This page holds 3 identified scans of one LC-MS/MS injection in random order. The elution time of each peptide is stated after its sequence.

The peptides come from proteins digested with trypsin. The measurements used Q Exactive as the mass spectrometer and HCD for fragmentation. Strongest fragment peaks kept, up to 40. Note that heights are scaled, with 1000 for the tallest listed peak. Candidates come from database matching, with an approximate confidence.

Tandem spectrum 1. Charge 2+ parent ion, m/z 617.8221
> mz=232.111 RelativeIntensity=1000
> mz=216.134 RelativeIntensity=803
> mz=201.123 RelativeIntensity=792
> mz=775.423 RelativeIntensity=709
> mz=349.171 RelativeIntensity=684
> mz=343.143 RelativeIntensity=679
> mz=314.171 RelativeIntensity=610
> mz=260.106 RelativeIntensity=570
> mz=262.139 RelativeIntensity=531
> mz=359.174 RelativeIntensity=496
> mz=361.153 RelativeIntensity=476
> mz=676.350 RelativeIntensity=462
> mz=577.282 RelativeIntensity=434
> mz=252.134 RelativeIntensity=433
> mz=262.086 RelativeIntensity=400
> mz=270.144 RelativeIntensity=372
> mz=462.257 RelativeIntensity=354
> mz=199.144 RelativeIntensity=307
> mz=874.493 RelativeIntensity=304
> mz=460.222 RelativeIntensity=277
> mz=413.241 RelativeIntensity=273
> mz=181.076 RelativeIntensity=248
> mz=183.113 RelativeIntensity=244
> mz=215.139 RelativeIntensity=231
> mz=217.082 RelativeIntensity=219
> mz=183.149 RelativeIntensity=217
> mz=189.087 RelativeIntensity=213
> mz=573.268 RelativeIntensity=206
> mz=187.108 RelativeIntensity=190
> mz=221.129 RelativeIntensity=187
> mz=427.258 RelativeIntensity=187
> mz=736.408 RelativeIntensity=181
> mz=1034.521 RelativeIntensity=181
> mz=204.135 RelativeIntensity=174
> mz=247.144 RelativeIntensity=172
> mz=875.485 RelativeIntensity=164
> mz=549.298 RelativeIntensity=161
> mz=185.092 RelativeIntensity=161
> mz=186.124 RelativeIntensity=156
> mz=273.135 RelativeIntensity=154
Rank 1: VTC[Carbamidomethyl]VVVDISKD
Probability: 99%
Fragment matches:
> mz=232.111 RelativeIntensity=1000 ion=C[Carbamidomethyl]V-CO internal
> mz=216.134 RelativeIntensity=803 ion=SK internal
> mz=201.123 RelativeIntensity=792 ion=b2+
> mz=775.423 RelativeIntensity=709 ion=y7+
> mz=349.171 RelativeIntensity=684 ion=y3+
> mz=343.143 RelativeIntensity=679 ion=b3-H2O+
> mz=314.171 RelativeIntensity=610 ion=VVD internal
> mz=260.106 RelativeIntensity=570 ion=C[Carbamidomethyl]V internal
> mz=262.139 RelativeIntensity=531 ion=y2+
> mz=359.174 RelativeIntensity=496 ion=C[Carbamidomethyl]VV internal
> mz=361.153 RelativeIntensity=476 ion=b3+
> mz=676.350 RelativeIntensity=462 ion=y6+
> mz=577.282 RelativeIntensity=434 ion=y5+
> mz=252.134 RelativeIntensity=433 ion=?
> mz=262.086 RelativeIntensity=400 ion=TC[Carbamidomethyl] internal
> mz=270.144 RelativeIntensity=372 ion=?
> mz=462.257 RelativeIntensity=354 ion=y4+
> mz=199.144 RelativeIntensity=307 ion=VV internal
> mz=874.493 RelativeIntensity=304 ion=y8+
> mz=460.222 RelativeIntensity=277 ion=b4+
> mz=413.241 RelativeIntensity=273 ion=VVVD internal
> mz=181.076 RelativeIntensity=248 ion=?
> mz=183.113 RelativeIntensity=244 ion=b2-H2O+
> mz=215.139 RelativeIntensity=231 ion=?
> mz=217.082 RelativeIntensity=219 ion=?
> mz=183.149 RelativeIntensity=217 ion=?
> mz=189.087 RelativeIntensity=213 ion=?
> mz=573.268 RelativeIntensity=206 ion=?
> mz=187.108 RelativeIntensity=190 ion=?
> mz=221.129 RelativeIntensity=187 ion=?
> mz=427.258 RelativeIntensity=187 ion=VVDI internal
> mz=736.408 RelativeIntensity=181 ion=?
> mz=1034.521 RelativeIntensity=181 ion=y9+
> mz=204.135 RelativeIntensity=174 ion=?
> mz=247.144 RelativeIntensity=172 ion=?
> mz=875.485 RelativeIntensity=164 ion=?
> mz=549.298 RelativeIntensity=161 ion=?
> mz=185.092 RelativeIntensity=161 ion=?
> mz=186.124 RelativeIntensity=156 ion=?
> mz=273.135 RelativeIntensity=154 ion=?
RT: 45.3 min

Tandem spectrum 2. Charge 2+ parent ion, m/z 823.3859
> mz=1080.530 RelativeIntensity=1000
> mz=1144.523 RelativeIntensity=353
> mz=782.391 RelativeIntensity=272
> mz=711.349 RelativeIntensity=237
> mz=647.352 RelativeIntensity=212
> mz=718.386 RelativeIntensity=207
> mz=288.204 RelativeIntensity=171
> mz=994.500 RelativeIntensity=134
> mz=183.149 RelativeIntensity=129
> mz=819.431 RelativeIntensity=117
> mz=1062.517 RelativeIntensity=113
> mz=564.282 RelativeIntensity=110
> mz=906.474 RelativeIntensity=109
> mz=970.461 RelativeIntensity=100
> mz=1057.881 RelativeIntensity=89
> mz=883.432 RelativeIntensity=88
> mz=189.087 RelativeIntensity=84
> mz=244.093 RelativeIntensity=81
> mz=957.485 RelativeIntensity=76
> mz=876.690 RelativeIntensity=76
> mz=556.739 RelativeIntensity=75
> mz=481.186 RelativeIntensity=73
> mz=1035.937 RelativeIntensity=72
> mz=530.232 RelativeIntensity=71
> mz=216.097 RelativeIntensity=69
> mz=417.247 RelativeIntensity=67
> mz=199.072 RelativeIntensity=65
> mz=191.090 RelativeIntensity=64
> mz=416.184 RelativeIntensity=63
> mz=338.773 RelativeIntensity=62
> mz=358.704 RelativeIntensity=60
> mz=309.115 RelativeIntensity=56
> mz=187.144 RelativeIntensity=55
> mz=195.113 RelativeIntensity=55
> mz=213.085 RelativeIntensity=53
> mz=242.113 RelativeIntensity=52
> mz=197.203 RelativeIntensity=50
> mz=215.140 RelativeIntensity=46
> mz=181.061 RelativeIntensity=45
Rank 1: LTADTSSSTAYMELR
Probability: 90%
Fragment matches:
> mz=1080.530 RelativeIntensity=1000 ion=?
> mz=1144.523 RelativeIntensity=353 ion=y10+
> mz=782.391 RelativeIntensity=272 ion=y6+
> mz=711.349 RelativeIntensity=237 ion=y5+
> mz=647.352 RelativeIntensity=212 ion=?
> mz=718.386 RelativeIntensity=207 ion=?
> mz=288.204 RelativeIntensity=171 ion=y2+
> mz=994.500 RelativeIntensity=134 ion=?
> mz=183.149 RelativeIntensity=129 ion=?
> mz=819.431 RelativeIntensity=117 ion=?
> mz=1062.517 RelativeIntensity=113 ion=?
> mz=564.282 RelativeIntensity=110 ion=?
> mz=906.474 RelativeIntensity=109 ion=?
> mz=970.461 RelativeIntensity=100 ion=y8+
> mz=1057.881 RelativeIntensity=89 ion=?
> mz=883.432 RelativeIntensity=88 ion=y7+
> mz=189.087 RelativeIntensity=84 ion=?
> mz=244.093 RelativeIntensity=81 ion=?
> mz=957.485 RelativeIntensity=76 ion=?
> mz=876.690 RelativeIntensity=76 ion=?
> mz=556.739 RelativeIntensity=75 ion=?
> mz=481.186 RelativeIntensity=73 ion=?
> mz=1035.937 RelativeIntensity=72 ion=?
> mz=530.232 RelativeIntensity=71 ion=?
> mz=216.097 RelativeIntensity=69 ion=?
> mz=417.247 RelativeIntensity=67 ion=y3+
> mz=199.072 RelativeIntensity=65 ion=?
> mz=191.090 RelativeIntensity=64 ion=?
> mz=416.184 RelativeIntensity=63 ion=?
> mz=338.773 RelativeIntensity=62 ion=?
> mz=358.704 RelativeIntensity=60 ion=?
> mz=309.115 RelativeIntensity=56 ion=?
> mz=187.144 RelativeIntensity=55 ion=a2+
> mz=195.113 RelativeIntensity=55 ion=?
> mz=213.085 RelativeIntensity=53 ion=?
> mz=242.113 RelativeIntensity=52 ion=?
> mz=197.203 RelativeIntensity=50 ion=?
> mz=215.140 RelativeIntensity=46 ion=b2+
> mz=181.061 RelativeIntensity=45 ion=?
RT: 32.1 min

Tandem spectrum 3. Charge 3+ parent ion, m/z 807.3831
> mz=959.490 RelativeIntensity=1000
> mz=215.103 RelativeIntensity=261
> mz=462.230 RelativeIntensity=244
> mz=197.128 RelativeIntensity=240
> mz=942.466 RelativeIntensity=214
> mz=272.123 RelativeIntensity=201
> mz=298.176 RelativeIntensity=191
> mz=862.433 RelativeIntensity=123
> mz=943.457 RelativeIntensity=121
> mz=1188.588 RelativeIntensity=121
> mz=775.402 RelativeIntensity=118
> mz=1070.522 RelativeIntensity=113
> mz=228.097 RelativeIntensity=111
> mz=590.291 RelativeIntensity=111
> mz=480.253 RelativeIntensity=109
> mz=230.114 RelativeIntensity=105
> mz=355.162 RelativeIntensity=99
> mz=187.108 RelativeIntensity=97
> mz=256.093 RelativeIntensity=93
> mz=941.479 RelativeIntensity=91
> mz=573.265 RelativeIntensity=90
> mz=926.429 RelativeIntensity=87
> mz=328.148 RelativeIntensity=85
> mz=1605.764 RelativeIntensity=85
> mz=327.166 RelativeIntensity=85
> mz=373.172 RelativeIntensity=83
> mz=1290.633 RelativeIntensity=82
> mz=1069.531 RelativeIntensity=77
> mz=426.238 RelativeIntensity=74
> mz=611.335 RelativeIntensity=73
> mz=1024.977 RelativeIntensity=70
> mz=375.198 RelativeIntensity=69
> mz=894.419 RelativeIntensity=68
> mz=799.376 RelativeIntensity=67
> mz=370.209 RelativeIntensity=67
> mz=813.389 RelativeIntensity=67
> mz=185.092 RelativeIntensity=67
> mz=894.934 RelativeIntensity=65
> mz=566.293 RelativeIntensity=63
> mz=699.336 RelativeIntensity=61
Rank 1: VDGTPVTQGM[Oxidation]ETTQPSK[Carbamidomethyl]QSNNK
Probability: 90%
Fragment matches:
> mz=959.490 RelativeIntensity=1000 ion=y8+
> mz=215.103 RelativeIntensity=261 ion=b2+
> mz=462.230 RelativeIntensity=244 ion=y4+
> mz=197.128 RelativeIntensity=240 ion=PV internal
> mz=942.466 RelativeIntensity=214 ion=y8-NH3+
> mz=272.123 RelativeIntensity=201 ion=b3+
> mz=298.176 RelativeIntensity=191 ion=TPV internal
> mz=862.433 RelativeIntensity=123 ion=y7+
> mz=943.457 RelativeIntensity=121 ion=?
> mz=1188.588 RelativeIntensity=121 ion=y10+
> mz=775.402 RelativeIntensity=118 ion=y6+
> mz=1070.522 RelativeIntensity=113 ion=y9-NH3+
> mz=228.097 RelativeIntensity=111 ion=?
> mz=590.291 RelativeIntensity=111 ion=y5+
> mz=480.253 RelativeIntensity=109 ion=y8++
> mz=230.114 RelativeIntensity=105 ion=TQ internal
> mz=355.162 RelativeIntensity=99 ion=b4-H2O+
> mz=187.108 RelativeIntensity=97 ion=a2+
> mz=256.093 RelativeIntensity=93 ion=?
> mz=941.479 RelativeIntensity=91 ion=y8-H2O+
> mz=573.265 RelativeIntensity=90 ion=y5-NH3+
> mz=926.429 RelativeIntensity=87 ion=y16++
> mz=328.148 RelativeIntensity=85 ion=?
> mz=1605.764 RelativeIntensity=85 ion=?
> mz=327.166 RelativeIntensity=85 ion=TQP internal
> mz=373.172 RelativeIntensity=83 ion=b4+
> mz=1290.633 RelativeIntensity=82 ion=?
> mz=1069.531 RelativeIntensity=77 ion=y9-H2O+
> mz=426.238 RelativeIntensity=74 ion=PVTQ internal
> mz=611.335 RelativeIntensity=73 ion=?
> mz=1024.977 RelativeIntensity=70 ion=?
> mz=375.198 RelativeIntensity=69 ion=y3+
> mz=894.419 RelativeIntensity=68 ion=?
> mz=799.376 RelativeIntensity=67 ion=?
> mz=370.209 RelativeIntensity=67 ion=PSK[Carbamidomethyl] internal
> mz=813.389 RelativeIntensity=67 ion=?
> mz=185.092 RelativeIntensity=67 ion=PS internal
> mz=894.934 RelativeIntensity=65 ion=?
> mz=566.293 RelativeIntensity=63 ion=?
> mz=699.336 RelativeIntensity=61 ion=PSK[Carbamidomethyl]QSN internal
RT: 19.0 min